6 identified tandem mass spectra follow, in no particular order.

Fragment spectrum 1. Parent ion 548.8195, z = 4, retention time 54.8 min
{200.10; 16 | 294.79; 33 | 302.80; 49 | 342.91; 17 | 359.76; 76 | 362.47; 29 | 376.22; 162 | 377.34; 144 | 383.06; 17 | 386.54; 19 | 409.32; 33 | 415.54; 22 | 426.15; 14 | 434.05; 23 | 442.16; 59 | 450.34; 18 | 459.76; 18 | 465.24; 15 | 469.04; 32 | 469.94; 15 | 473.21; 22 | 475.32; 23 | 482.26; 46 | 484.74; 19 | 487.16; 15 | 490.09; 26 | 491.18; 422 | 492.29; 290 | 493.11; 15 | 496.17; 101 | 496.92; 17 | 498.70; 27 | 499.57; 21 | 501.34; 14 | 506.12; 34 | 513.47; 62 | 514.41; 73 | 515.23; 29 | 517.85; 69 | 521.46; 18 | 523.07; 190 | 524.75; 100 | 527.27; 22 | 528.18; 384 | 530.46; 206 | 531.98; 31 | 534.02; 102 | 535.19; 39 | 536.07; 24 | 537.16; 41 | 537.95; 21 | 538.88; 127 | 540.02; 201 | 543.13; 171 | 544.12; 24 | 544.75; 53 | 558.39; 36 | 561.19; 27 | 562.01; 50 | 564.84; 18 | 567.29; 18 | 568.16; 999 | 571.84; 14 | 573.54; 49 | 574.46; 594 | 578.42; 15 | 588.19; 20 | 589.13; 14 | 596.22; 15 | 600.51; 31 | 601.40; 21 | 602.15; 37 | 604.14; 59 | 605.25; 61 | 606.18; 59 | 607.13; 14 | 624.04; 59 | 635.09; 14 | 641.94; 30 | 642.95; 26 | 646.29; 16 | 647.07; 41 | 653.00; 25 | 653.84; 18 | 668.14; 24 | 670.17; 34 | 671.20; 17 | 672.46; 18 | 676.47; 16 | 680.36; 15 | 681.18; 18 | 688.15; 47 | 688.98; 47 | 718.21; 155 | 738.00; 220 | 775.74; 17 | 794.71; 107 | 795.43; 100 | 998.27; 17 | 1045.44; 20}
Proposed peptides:
1. (tmt)-GLSSDTK(tmt)PMVNLDK(tmt) (99%)
Formula: C87[13C]12H169N20[15N]3O29S
Calculated mass: 2191.2491 Da
Matched intensity: 27%
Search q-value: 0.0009
Identified fragments: b7^2 = 574.46; y2 = 491.18; b10^2 = 738.00; y7^2 = 523.07; y1 = 376.22; y4 = 718.21; b11^2 = 794.71; y3 = 604.14; y2-H2O = 473.21; y7 = 1045.44

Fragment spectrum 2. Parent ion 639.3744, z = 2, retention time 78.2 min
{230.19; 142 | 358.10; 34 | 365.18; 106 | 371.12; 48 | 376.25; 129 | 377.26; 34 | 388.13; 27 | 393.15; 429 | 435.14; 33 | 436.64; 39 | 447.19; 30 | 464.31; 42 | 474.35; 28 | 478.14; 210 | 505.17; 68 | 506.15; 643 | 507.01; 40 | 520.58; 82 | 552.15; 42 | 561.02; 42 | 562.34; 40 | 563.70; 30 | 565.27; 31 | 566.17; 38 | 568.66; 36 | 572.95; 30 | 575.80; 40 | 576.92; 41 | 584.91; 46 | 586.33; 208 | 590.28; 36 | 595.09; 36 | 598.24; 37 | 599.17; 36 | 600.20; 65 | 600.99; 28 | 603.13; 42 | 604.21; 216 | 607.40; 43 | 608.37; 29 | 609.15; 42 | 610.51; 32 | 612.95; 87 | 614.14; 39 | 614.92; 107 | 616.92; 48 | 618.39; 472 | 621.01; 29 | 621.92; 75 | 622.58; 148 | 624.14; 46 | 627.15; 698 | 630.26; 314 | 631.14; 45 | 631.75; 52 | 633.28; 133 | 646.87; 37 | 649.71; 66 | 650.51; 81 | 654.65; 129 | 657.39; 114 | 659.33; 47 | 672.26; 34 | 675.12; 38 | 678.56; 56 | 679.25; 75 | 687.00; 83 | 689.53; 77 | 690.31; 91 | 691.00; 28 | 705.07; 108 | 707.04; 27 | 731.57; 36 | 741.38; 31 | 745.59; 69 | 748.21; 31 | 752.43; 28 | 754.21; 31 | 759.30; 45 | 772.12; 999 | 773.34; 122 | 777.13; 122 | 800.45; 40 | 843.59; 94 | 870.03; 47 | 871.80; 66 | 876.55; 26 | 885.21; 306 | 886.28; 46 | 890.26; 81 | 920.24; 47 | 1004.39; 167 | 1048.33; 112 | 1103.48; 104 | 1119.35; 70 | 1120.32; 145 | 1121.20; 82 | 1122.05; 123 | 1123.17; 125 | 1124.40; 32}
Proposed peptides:
1. (tmt)-YIPSSLNVR (99%)
Formula: C55[13C]4H97N14[15N]O16
Calculated mass: 1276.7342 Da
Matched intensity: 39%
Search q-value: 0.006
Identified fragments: y7 = 772.12; b2 = 506.15; b1 = 393.15; parent-H2O^2 = 630.26; y8 = 885.21; a2 = 478.14; b7 = 1004.39; b5 = 777.13; a1 = 365.18; b8 = 1103.48; b4 = 690.31; b6 = 890.26; y8 iso1 = 886.28; b5-H2O = 759.30; b3 = 603.13; b2 iso1 = 507.01; y6 = 675.12; b4-H2O = 672.26; y7-H2O = 754.21; y3 = 388.13

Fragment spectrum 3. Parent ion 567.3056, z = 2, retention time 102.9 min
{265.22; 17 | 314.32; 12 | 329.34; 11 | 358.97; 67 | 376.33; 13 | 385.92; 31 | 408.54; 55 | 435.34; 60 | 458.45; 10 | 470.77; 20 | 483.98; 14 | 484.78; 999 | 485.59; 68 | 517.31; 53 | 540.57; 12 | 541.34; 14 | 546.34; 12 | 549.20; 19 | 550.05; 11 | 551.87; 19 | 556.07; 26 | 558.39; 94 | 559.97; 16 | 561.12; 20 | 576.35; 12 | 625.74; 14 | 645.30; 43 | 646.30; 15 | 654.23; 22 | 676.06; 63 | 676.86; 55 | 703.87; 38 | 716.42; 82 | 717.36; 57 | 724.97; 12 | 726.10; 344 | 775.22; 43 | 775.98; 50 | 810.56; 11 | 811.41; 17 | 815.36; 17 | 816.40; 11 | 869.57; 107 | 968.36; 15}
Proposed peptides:
1. (tmt)-VPNAEEVF (90%)
Formula: C49[13C]4H81N10[15N]O16
Calculated mass: 1132.5967 Da
Matched intensity: 7%
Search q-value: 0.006
Identified fragments: b6 = 869.57; parent-H2O^2 = 558.39

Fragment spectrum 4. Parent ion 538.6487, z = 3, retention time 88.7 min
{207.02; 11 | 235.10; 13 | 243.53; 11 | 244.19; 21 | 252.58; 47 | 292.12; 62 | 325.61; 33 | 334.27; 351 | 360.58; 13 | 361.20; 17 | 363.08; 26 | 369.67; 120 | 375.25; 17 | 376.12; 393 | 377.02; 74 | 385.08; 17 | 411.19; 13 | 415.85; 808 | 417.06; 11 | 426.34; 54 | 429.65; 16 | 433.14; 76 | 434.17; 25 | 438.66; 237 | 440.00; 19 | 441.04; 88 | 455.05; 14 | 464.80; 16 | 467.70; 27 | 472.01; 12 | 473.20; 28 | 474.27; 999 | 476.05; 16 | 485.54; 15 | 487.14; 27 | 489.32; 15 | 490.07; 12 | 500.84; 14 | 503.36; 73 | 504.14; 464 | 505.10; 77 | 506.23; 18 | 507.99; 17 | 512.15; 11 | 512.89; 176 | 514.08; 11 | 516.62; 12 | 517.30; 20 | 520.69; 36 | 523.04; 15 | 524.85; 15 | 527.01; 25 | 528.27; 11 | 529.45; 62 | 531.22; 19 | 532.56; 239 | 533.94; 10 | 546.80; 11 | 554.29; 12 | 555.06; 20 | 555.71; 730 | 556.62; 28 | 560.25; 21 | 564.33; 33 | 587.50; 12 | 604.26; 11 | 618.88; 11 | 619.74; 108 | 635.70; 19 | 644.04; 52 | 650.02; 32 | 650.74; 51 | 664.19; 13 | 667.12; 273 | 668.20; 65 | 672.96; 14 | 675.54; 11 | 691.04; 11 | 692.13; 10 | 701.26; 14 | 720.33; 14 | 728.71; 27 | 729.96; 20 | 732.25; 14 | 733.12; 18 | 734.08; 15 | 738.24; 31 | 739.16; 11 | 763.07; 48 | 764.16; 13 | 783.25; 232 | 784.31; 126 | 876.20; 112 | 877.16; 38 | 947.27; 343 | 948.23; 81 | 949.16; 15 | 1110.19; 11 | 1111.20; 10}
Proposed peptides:
1. (tmt)-LYEAGLAYQK(tmt) (99%)
Formula: C70[13C]8H122N14[15N]2O20
Calculated mass: 1612.9230 Da
Matched intensity: 63%
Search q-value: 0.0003
Identified fragments: b7^2 = 474.27; b8^2 = 555.71; y2 = 504.14; y1 = 376.12; y3^2 = 334.27; b7 = 947.27; y3 = 667.12; parent-H2O^3 = 532.56; b6^2 = 438.66; y4^2 = 369.67; b6 = 876.20; b9^2 = 619.74; b7 iso1 = 948.23; y2 iso1 = 505.10; y1 iso1 = 377.02; y3 iso1 = 668.20; y5^2 = 426.34; b5 = 763.07; y2^2 = 252.58; b6 iso1 = 877.16; y4 = 738.24; y2-NH3 = 487.14; b5 iso1 = 764.16; y4 iso1 = 739.16

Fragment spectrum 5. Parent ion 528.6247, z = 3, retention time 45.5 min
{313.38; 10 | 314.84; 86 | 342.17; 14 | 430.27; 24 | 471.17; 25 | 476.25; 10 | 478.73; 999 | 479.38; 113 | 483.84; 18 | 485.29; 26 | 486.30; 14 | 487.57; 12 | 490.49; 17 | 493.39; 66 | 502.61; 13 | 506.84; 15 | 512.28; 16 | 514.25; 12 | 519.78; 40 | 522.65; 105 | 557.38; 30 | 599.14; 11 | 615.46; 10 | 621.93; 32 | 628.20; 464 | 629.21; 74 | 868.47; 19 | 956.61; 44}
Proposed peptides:
1. (ac)-GEIEQK(tmt)PTPASR (90%)
Formula: C65[13C]4H115N18[15N]O23
Calculated mass: 1582.8518 Da
Matched intensity: 84%
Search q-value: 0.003
Identified fragments: b6^2 = 478.73; y6 = 628.20; parent-H2O^3 = 522.65; y6^2 = 314.84; y6 iso1 = 629.21; y7^2 = 493.39; b6 = 956.61; y9^2 = 621.93; y8^2 = 557.38; b4 = 471.17; y4 = 430.27

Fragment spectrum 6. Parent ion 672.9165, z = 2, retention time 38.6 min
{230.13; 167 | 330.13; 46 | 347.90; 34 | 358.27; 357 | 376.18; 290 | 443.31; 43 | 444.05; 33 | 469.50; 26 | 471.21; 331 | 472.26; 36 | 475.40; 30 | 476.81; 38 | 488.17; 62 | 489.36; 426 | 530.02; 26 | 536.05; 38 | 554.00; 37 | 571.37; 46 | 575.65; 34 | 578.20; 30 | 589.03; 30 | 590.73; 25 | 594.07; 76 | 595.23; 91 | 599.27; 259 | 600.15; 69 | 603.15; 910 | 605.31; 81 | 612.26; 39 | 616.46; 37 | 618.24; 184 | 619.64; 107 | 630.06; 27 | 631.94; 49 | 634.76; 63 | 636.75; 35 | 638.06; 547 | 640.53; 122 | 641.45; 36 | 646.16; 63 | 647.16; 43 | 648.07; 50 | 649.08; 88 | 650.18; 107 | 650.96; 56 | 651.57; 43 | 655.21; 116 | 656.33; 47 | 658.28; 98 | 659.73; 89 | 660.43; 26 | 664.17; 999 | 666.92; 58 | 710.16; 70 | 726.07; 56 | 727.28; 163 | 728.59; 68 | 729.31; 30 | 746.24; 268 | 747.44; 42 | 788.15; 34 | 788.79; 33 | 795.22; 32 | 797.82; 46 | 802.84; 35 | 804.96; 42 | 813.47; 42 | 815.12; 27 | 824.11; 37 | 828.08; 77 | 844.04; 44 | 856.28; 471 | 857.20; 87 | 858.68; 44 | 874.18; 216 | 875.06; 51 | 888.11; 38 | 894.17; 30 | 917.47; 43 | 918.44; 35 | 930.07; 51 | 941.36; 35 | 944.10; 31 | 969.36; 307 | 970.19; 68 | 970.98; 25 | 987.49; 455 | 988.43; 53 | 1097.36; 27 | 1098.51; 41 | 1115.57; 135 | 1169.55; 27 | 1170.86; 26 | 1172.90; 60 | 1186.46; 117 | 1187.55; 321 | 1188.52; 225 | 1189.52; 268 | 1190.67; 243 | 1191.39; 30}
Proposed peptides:
1. (tmt)-QLQQELK(tmt) (99%)
Formula: C54[13C]8H107N13[15N]2O17
Calculated mass: 1343.8178 Da
Matched intensity: 45%
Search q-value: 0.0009
Identified fragments: parent-H2O^2 = 664.17; b5 = 856.28; y6 = 987.49; y2 = 489.36; b1 or y1-H2O = 358.27; b2 = 471.21; b6 = 969.36; y1 = 376.18; y4 = 746.24; b3 = 599.27; y5 = 874.18; y3 = 618.24; b4 = 727.28; b5 iso1 = 857.20; b3 iso1 = 600.15; b6 iso1 = 970.19; y6 iso1 = 988.43; y5 iso1 = 875.06; a3 = 571.37; a1 = 330.13; a2 = 443.31; y4-NH3 = 729.31

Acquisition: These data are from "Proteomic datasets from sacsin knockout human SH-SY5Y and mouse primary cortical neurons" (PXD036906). The biological source of the sample is Mus musculus. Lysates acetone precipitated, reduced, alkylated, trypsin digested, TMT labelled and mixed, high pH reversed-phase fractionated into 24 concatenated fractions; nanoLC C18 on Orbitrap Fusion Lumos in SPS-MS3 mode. Cleavage enzyme: trypsin. Fragmentation mode: CID. Fragment tolerance: 0.5 m/z.